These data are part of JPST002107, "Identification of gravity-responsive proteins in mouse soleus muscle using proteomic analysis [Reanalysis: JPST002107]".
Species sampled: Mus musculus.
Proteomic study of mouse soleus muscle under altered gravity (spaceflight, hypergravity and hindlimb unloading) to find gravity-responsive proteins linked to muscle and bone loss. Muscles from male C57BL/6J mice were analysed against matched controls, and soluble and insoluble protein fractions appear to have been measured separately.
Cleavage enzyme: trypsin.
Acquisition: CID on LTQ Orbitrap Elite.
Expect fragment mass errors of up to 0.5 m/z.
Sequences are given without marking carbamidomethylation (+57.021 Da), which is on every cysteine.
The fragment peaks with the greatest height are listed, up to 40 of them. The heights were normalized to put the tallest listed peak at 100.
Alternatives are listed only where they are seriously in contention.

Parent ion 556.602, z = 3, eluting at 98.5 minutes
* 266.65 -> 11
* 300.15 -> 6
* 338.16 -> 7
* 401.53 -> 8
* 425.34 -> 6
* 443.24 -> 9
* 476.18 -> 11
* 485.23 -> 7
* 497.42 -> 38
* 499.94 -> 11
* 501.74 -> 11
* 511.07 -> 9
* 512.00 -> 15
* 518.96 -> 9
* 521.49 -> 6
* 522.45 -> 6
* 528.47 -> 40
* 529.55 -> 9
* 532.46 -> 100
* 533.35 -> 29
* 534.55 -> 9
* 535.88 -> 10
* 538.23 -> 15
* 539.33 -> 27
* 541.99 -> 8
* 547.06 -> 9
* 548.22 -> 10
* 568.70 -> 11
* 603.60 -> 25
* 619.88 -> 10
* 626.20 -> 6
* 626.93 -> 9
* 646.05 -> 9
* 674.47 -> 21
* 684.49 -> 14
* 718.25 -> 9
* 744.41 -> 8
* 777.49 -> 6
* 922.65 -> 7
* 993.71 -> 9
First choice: (carb)-ADAEM(ox)AAFGAAAPFLR 0.80 / something else 0.20
Peak annotations:
- y4, 532.46
- y5, 603.60
- y6, 674.47
- y10²⁺, 511.07
- y12²⁺, 619.88
- y13²⁺, 684.49
- y15²⁺, 777.49
- b10²⁺, 497.42
- b12²⁺, 568.70